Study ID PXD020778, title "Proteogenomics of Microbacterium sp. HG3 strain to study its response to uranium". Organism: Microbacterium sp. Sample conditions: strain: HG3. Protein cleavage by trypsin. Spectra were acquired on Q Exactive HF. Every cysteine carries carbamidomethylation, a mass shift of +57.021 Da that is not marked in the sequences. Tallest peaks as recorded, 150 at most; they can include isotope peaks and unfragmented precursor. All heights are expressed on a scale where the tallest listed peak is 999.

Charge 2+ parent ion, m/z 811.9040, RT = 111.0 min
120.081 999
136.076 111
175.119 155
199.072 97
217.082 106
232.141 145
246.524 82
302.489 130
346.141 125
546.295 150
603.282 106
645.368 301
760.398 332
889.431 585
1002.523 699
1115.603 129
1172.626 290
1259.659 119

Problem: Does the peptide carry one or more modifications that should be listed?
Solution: None.

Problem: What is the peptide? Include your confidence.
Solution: DTFSGLLEDVSGAVGR
Match confidence: confident, 99%
Could also be: none close

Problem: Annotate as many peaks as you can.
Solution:
120.08 imm. F
175.12 y1
199.07 b2-H2O
217.08 b2
232.14 y2
346.14 b3-H2O
546.30 y6
603.28 b6-H2O
645.37 y7
760.40 y8
889.43 y9
1002.52 y10
1115.60 y11
1172.63 y12
1259.66 y13

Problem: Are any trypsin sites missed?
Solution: Missed sites: 0.

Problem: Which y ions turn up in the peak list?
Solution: y1, y2, y6, y7, y8, y9, y10, y11, y12 and y13.